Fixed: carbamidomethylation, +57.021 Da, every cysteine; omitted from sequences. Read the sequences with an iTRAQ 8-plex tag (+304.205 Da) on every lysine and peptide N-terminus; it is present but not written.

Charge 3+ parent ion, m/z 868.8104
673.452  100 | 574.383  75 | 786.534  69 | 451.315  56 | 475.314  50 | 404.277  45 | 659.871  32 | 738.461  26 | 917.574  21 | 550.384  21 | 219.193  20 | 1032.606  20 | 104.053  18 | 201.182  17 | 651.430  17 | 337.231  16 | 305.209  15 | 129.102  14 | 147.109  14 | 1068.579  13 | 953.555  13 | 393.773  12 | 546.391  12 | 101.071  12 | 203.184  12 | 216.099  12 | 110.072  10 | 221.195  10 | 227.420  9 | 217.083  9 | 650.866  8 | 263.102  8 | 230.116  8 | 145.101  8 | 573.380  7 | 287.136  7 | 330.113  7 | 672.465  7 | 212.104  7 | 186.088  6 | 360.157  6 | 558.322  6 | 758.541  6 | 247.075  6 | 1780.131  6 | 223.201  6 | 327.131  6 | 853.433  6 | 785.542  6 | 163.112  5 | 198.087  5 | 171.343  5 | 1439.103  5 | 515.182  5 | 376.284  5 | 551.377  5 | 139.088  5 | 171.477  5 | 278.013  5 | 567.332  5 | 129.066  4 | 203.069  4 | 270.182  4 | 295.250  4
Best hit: VAVVLMDTQGAFDSQSTVK
Match confidence: 0.99
Molecular formula: C100[13C]14H190N28[15N]2O36S | Monoisotopic mass: 2603.4090 Da | Precursor error: +0.1 ppm | Bonds covered: 13 of 18 | Measured neutral mass: 2603.409 Da
Identified fragments:
y(1) +K 451.32
y(2) +V 550.38
y(3) +T 651.43
y(4) +S 738.46
y(6) +SQ 953.56
y(7) +D 1068.58
b(1) +V 404.28
b(2) +A 475.31
b(3) +V 574.38
b(4) +V 673.45
b(5) +L 786.53
b(6) +M 917.57
b(7) +D 1032.61
a(1) 376.28
a(3) 546.39
a(5) 758.54
int. GA 129.07
int. QG 186.09
int. DT 217.08
int. MD 247.08
int. FD 263.10
int. AVV 270.18
int. LMD 360.16
Imm-Q 101.07
Imm-M 104.05
whole tag 305.21

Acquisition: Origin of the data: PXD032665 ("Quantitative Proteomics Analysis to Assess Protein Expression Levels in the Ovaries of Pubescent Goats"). Organism: Capra hircus. The sample: strain: Anhui white goat; material: ovary; itraq mix: prepubertal and pubertal ovaries. Proteolysis: trypsin. Tandem mass spectra were obtained on Q Exactive HF.